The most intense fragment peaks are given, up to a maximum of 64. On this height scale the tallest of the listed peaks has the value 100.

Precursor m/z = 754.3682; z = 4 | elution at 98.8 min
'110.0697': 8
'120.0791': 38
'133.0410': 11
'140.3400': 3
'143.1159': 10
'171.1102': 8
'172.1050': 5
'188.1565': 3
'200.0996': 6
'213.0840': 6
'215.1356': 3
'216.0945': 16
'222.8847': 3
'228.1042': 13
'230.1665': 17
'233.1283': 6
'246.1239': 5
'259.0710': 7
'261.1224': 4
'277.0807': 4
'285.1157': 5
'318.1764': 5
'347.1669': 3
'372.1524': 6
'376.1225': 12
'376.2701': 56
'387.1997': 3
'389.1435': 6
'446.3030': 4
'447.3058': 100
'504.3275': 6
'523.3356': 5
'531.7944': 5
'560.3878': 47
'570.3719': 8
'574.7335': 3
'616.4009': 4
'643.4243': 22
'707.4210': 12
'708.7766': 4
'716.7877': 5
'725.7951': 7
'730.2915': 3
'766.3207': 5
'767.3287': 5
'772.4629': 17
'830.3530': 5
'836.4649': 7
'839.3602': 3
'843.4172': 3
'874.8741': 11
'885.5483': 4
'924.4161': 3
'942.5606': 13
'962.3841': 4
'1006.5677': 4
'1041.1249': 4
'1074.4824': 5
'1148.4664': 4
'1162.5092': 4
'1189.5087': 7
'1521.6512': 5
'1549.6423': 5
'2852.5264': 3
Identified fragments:
120.0791,Imm-F
133.0410,Imm-C(cam)
143.1159,internal-LG-CO
171.1102,internal-LG
172.1050,internal-QA-CO
200.0996,internal-QA
216.0945,b2
230.1665,cleaved tag
233.1283,internal-M[+15.9949]L-CO
259.0710,internal-EM[+15.9949]-H2O
261.1224,internal-M[+15.9949]L
277.0807,internal-EM[+15.9949]
318.1764,internal-FLG
347.1669,internal-QAF
376.1225,b3
376.2701,y1
389.1435,internal-C[+57.0215]LD
447.3058,y2
560.3878,y3
574.7335,b9²⁺
643.4243,y4-CH4SO
707.4210,y4
716.7877,b12-H2O²⁺
725.7951,b12²⁺
766.3207,b13-H2O²⁺
772.4629,y5-CH4SO
830.3530,b14-H2O²⁺
836.4649,y5
839.3602,b14²⁺
874.8741,b15²⁺
885.5483,y6-CH4SO
1006.5677,y7
1148.4664,b9
1521.6512,a13
1549.6423,b13
Putative peptide: TNC[+57.0215]LDC[+57.0215]LDRTNSVQAFLGLEM[+15.9949]LAK[+229.1629] 0.99
Chemical formula: C124[13C]4H213N34[15N]O42S3
Theoretical neutral mass: 3013.4874 Da
Matched intensity: 77%
Bonds covered: 13 of 23
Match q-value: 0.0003
Protein match: Synaptojanin-1 (Synj1, Q8CHC4)
Protein's organism: Mus musculus
Residues the ladder does not order: T1-N2, L4-R9, T10-S12, F16-L17, G18-L19

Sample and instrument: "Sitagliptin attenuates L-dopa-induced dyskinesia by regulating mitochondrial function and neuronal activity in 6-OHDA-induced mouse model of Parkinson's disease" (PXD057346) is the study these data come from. Species: Mus musculus. Sample conditions: run type: fraction series; material: striatum; mixed conditions: vehicle + L-dopa and sitagliptin + L-dopa; fraction: fraction 09. Digest: trypsin. Instrument = Orbitrap Exploris 240; fragmentation = HCD.